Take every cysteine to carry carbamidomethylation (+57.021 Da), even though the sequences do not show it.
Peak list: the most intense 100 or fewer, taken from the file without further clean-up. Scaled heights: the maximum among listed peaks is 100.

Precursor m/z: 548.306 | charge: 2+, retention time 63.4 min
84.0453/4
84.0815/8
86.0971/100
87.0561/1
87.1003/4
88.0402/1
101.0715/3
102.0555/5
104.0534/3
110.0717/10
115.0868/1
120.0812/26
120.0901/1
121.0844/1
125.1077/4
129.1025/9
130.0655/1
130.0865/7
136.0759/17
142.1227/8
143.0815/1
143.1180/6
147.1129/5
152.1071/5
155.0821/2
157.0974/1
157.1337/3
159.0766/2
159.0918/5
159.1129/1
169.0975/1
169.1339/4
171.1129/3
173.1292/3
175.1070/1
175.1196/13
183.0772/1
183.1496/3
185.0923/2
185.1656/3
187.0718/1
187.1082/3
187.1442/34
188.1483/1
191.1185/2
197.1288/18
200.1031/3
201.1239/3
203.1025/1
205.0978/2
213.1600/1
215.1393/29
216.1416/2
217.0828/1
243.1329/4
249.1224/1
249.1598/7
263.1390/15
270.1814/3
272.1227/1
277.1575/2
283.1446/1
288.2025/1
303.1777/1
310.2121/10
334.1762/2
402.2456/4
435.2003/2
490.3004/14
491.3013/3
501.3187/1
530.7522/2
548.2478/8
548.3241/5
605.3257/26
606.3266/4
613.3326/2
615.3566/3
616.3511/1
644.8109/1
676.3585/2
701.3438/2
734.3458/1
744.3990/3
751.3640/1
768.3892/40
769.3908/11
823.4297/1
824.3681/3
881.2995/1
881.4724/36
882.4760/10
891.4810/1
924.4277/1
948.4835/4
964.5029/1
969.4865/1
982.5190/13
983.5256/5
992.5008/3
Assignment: LTLYDTTLR
Est. probability: 99%
Modified residues: none
Chemical formula: C49H82N12O16
Calculated monoisotopic mass: 1094.5972 Da
Bond coverage: 7 of 8
Ions assigned: immonium L/I at 86.10, immonium L/I isotope at 87.10, immonium D at 88.04, immonium Y at 136.08, TT-CO internal at 175.11, y1 at 175.12, TT-H2O internal at 185.09, a2 at 187.14, a2 isotope at 188.15, b2-H2O at 197.13, TT internal at 203.10, b2 at 215.14, b2 isotope at 216.14, DT internal at 217.08, LY-CO internal at 249.16, LY internal at 277.16, y2 at 288.20, b3-H2O at 310.21, y4 at 490.30, y4 isotope at 491.30, y5 at 605.33, y5 isotope at 606.33, y6-NH3 at 751.36, y6 at 768.39, y6 isotope at 769.39, y7 at 881.47, y7 isotope at 882.48, y8-H2O at 964.50, y8 at 982.52, y8 isotope at 983.53
Likely co-fragmented peptide: FGFENVVQR (2+), giving b2 at 205.10, y2 at 303.18, y3 at 402.25, y4 at 501.32, y5 at 615.36, y6 at 744.40

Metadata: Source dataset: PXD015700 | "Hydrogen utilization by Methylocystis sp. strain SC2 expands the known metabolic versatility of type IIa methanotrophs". The sample was prepared from Methylocystis hydrogenophila. The sample: strain: SC2; material: cells. Enzymatic digestion was performed using trypsin. For these measurements the instrument was Q Exactive.